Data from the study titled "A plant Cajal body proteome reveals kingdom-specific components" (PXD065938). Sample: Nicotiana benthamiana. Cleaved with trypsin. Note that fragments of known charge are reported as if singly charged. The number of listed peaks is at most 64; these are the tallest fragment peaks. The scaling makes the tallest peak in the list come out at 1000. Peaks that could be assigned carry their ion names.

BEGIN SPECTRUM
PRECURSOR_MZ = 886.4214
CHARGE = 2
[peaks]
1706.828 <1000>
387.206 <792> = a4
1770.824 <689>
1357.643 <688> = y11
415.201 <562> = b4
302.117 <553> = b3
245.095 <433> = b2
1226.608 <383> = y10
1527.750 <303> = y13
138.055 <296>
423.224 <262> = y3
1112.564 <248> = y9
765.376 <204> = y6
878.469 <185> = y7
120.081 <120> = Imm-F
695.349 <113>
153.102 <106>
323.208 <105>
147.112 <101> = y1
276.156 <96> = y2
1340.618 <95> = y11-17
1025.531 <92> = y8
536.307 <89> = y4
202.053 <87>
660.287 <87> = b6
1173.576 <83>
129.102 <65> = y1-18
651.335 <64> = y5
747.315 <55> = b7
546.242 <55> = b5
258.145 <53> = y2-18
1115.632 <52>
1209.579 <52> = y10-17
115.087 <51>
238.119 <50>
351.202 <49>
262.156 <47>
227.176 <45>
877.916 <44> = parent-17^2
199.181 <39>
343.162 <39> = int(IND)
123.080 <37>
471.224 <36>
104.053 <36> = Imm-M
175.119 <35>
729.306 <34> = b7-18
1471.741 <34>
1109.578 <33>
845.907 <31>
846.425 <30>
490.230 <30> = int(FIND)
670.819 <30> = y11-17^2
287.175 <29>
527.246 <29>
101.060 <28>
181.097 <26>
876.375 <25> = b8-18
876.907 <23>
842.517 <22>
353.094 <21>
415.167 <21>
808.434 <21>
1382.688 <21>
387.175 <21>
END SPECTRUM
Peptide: (+42.01)-AMGIMNSFINDIFEK
How sure: fairly high, 90%
Elemental formula: C79H122N18O24S2; Matched intensity: 64%; Backbone bonds with an ion: 13 of 14; Precursor neutral mass: 1770.828 Da